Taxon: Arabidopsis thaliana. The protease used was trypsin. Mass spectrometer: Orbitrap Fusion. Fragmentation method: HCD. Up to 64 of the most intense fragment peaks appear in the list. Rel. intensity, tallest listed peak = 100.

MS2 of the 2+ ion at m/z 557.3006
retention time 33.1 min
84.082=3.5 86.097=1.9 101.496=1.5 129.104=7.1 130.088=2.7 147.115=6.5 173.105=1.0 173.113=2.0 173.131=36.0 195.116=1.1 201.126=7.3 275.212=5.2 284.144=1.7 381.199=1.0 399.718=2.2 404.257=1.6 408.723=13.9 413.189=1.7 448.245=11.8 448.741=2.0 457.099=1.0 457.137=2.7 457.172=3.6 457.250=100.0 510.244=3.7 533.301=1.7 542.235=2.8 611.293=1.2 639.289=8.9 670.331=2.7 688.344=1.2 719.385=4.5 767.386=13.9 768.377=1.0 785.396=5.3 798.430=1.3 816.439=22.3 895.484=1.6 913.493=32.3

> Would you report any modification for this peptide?
No, there is none to report.

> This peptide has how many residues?
Residue count: 9.

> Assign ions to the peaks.
  147.12 y1 +K
  275.21 y2 +K
  404.26 y3 +E
  533.30 y4 +E
  719.39 y5 +W
  816.44 y6 +P
  408.72 y6++
  913.49 y7 +P
  457.25 y7++
  201.13 b2 +SL
  129.10 y1-H2O
  130.09 y1-NH3
  798.43 y6-H2O
  399.72 y6-H2O++
  895.48 y7-H2O
  448.25 y7-H2O++
  448.74 y7-NH3++
  173.13 a2
  195.12 PP internal
  284.14 PW internal
  381.20 PPW internal
  413.19 PWE internal
  510.24 PPWE internal
  542.24 PWEE internal
  639.29 PPWEE internal
  670.33 PWEEK internal
  767.39 PPWEEK internal
  84.08 imm(K-NH3)
  86.10 imm(L/I)

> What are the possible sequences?
1) SLPPWEEKK (99%)

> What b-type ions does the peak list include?
b2.

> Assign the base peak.
The ion at m/z 457.250 is y7++, corresponding to the last 7 residues (PPWEEKK), charge 2+.